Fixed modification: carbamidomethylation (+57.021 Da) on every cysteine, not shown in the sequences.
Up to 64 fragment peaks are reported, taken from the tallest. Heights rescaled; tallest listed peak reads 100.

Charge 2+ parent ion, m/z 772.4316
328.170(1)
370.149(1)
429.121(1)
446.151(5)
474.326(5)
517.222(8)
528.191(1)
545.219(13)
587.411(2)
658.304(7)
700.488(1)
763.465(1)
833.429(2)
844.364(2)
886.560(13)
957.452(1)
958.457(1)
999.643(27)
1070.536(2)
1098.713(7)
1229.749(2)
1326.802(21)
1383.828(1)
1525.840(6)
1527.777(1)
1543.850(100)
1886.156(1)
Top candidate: CGPMVLDALIK(hib)IK
Confidence: 0.90
Molecular formula: C69H122N16O19S2
Calculated mass: 1542.8514 Da
Bonds covered: 9 of 12
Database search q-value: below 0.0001
Protein match: Succinate dehydrogenase [ubiquinone] iron-sulfur subunit, mitochondrial (Sdhb, Q9CQA3)
Taxon: Mus musculus
Measured neutral mass: 1542.849 Da
Order not fixed by the main ion series: D7-A8, K11-K13
Peak assignments: 1543.850 [prec] | 999.643 [y8] | 1326.802 [y11] | 545.219 [b5] | 886.560 [y7] | 517.222 [a5] | 1098.713 [y9] | 658.304 [b6] | 474.326 [y3] | 446.151 [b4] | 1070.536 [b10] | 587.411 [y4] | 844.364 [b8] | 1229.749 [y10] | 700.488 [y5] | 1383.828 [y12] | 958.457 [b9 13C] | 957.452 [b9] | 328.170 [internal-PMV]

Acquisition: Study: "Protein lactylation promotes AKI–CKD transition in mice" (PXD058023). The sample derives from Mus musculus. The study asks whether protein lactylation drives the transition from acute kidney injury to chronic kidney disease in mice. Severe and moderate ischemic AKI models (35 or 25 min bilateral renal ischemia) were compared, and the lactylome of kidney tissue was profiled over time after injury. Sample details: material: kidney. Proteolytic enzyme: trypsin. MS instrument: timsTOF Pro. Peaks come from MaxQuant's processed lists, in which most multiply charged fragments are given as 1+.